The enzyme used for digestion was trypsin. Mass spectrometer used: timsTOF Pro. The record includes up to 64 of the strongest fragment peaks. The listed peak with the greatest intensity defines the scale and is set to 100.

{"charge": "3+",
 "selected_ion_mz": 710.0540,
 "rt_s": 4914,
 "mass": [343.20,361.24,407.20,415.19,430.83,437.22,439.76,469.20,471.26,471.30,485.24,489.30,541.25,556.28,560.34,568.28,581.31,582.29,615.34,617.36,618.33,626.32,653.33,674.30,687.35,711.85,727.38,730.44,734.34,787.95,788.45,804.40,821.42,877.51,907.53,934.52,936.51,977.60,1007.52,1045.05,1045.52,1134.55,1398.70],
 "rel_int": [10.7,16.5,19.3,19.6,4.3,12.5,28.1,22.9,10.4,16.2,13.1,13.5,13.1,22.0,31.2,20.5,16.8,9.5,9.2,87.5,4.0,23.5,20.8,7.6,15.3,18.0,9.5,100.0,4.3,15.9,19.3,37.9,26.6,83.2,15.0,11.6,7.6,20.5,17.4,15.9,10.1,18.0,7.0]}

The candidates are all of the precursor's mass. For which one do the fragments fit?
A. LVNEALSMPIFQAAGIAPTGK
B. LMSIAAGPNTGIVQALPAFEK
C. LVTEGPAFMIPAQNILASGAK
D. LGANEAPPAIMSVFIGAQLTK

D, LGANEAPPAIMSVFIGAQLTK.

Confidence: 99%
Explained peaks: 361.24 y3, 489.30 y4, 560.34 y5, 617.36 y6, 730.44 y7, 877.51 y8, 485.24 b5, 556.28 b6, 653.33 b7, 821.42 b9, 1398.70 b14, 471.30 y4-18, 804.40 b9-17, 1134.55 b12-18, 343.20 internal QLT